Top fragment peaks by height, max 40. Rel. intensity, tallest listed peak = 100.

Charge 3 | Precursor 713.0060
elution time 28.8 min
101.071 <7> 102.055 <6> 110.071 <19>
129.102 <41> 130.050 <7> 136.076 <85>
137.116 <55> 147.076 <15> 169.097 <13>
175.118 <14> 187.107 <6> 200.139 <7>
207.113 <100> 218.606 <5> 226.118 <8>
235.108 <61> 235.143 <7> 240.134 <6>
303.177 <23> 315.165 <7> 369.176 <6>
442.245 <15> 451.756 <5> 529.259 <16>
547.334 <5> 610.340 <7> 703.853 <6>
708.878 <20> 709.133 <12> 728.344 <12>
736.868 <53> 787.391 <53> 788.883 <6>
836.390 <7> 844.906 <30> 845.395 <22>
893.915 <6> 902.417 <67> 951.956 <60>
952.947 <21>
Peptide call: AYVDDTPAEQMKAEREQR [0.90]
Calculated monoisotopic mass: 2135.9906 Da; Mass error: +2.6 ppm; Intensity explained: 63%; From protein: Bifunctional glutamate/proline--tRNA ligase (EPRS1, P07814); Taxon: Homo sapiens; Order taken from the database: A1-Y2, P7-E16
Peak identities:
ion	m/z
a2	207.113
Y immonium	136.076
y15^2+	902.417
b2	235.108
y16^2+	951.956
y12^2+	736.868
y13^2+	787.391
y14^2+	844.906
y2	303.177
y1	175.118
internal PA	169.097
internal KA	200.139
Q immonium	101.071
y14-17^2+	836.390
E immonium	102.055

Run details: Sample species: Homo sapiens. Sample details: material: cell lysate; method: SILAC, Q Exactive; silac pair: MCF-10A vs MCF-7. Digested with trypsin. The data were collected using HCD fragmentation.